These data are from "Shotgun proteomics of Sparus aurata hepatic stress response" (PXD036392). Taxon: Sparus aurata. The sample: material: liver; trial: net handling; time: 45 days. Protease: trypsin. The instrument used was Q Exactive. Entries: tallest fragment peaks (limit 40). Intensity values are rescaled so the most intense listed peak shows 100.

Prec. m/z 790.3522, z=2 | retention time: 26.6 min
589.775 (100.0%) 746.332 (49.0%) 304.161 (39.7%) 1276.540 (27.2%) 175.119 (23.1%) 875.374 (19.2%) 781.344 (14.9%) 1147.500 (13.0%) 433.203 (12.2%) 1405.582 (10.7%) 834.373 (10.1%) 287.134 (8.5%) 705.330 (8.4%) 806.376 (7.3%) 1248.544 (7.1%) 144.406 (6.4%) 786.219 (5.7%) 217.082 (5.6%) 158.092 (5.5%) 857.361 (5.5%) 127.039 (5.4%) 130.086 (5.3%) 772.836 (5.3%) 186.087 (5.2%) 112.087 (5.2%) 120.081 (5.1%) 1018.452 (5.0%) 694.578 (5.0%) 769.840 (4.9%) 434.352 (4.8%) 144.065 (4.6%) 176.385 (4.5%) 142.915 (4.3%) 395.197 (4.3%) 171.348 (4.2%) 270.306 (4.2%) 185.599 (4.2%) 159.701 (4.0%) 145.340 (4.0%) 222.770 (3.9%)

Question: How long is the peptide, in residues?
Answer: 14 residues.

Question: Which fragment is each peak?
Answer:
| m/z | ion |
|---|---|
| 175.119 | y1 +R |
| 304.161 | y2 +E |
| 433.203 | y3 +E |
| 746.332 | y6 +PSE |
| 875.374 | y7 +E |
| 589.775 | y9++ +FR |
| 186.087 | b3 +GGA |
| 287.134 | b4 +T |
| 705.330 | b7 +DFR |
| 834.373 | b8 +E |
| 1018.452 | b10 +PS |
| 1147.500 | b11 +E |
| 1276.540 | b12 +E |
| 1405.582 | b13 +E |
| 857.361 | y7-H2O |
| 158.092 | a3 |
| 806.376 | a8 |
| 1248.544 | a12 |
| 781.344 | p-H2O++ |
| 217.082 | internal TD |
| 112.087 | imm. R-NH3 |
| 120.081 | imm. F |

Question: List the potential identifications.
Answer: {"GGATDFREPSEEER": "99%"}